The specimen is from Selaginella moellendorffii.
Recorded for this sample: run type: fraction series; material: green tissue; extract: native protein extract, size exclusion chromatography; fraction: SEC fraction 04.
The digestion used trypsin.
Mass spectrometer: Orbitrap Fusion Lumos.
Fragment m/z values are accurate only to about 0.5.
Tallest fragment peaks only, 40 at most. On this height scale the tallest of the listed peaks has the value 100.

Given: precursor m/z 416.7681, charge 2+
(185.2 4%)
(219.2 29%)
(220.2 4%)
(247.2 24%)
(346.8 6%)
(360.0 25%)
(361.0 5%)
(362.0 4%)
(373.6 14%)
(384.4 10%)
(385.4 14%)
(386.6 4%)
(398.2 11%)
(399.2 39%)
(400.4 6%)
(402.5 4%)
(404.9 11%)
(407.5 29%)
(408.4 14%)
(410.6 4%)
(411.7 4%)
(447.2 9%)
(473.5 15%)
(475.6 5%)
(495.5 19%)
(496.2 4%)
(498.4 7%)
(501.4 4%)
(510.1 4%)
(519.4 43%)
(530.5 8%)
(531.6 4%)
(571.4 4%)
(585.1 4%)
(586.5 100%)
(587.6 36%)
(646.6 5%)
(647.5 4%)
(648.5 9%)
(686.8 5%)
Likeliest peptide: FVLLVNK 50% or VFIAAALK 5% or other 45%
The fragments do not clearly separate these candidates.
Precursor neutral mass: 831.522 Da
Explained peaks under the best match: 219.2 [a_2], 247.2 [b_2], 360.0 [y_3 or b_3], 473.5 [y_4 or b_4], 586.5 [y_5], 587.6 [y_5 isotope]